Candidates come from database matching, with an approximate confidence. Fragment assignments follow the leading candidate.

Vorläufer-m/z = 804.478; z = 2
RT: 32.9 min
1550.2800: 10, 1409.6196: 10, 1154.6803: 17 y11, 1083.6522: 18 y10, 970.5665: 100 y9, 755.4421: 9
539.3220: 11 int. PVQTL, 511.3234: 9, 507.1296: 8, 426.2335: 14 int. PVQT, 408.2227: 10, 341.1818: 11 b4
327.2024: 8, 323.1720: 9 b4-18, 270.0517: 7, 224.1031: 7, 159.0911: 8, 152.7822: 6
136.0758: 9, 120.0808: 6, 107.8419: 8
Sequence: VPGSIALPVQTLVSAR - very likely
Mods: none | Chemical formula: C72H126N20O21 | Calculated monoisotopic mass: 1606.9406 Da | Share of listed intensity explained: 61% | Precursor neutral mass: 1606.941 Da

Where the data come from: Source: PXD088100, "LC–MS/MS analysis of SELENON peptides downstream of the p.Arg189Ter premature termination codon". Origin (species): Homo sapiens. Protein digestion was performed with trypsin. Instrument: Q Exactive, HCD.